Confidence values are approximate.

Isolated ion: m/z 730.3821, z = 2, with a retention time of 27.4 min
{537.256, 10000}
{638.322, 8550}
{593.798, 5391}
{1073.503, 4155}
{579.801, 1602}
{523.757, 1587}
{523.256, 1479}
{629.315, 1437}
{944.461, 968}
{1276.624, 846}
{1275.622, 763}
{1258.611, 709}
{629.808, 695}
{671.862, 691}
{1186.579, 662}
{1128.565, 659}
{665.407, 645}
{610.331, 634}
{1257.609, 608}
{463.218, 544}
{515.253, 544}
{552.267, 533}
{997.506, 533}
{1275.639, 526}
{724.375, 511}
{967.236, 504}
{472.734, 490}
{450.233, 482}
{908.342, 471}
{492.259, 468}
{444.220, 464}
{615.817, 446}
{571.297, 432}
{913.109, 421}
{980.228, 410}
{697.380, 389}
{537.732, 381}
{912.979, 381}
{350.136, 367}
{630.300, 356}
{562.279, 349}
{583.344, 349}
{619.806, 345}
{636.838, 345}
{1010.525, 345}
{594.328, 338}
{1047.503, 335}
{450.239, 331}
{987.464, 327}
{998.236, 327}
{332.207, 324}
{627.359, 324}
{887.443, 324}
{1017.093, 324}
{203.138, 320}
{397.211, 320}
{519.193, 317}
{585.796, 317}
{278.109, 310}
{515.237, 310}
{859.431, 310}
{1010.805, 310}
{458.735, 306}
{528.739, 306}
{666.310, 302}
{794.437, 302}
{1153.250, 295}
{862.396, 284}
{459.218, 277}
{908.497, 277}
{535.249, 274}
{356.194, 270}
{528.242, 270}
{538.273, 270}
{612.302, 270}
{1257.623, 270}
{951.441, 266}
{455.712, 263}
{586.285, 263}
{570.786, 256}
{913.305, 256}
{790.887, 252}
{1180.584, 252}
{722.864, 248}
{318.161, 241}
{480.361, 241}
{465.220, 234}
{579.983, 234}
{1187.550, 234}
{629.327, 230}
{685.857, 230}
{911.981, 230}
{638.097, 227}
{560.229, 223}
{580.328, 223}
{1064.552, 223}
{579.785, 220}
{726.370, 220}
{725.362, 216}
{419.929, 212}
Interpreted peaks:
203.138  y2
552.267  y5
666.310  y6
951.441  y8
1064.552  y9
1275.639  y11
638.322  y11²⁺
665.407  b6
794.437  b7
908.497  b8
1128.565  b10
1257.623  b11
629.315  b11²⁺
685.857  b12²⁺
1047.503  y9-NH3
523.757  y9-H2O²⁺
1258.611  y11-NH3
629.808  y11-NH3²⁺
350.136  internal-YGE
463.218  internal-YGEL
610.331  internal-PNLRE
724.375  internal-PNLREN
Peptide: AIPNLRENYGELA [high]
PTMs: none
Molecular formula: C64H102N18O21
Calculated mass: 1458.7467 Da
Precursor error: +2.0 ppm
Explained intensity: 29%
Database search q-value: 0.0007
Protein: Albumin (Alb, P07724)
Organism: Mus musculus
Measured neutral mass: 1458.750 Da

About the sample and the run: Origin (species): Mus musculus. Sample preparation did not include digestion with a protease. Spectrometer: timsTOF HT.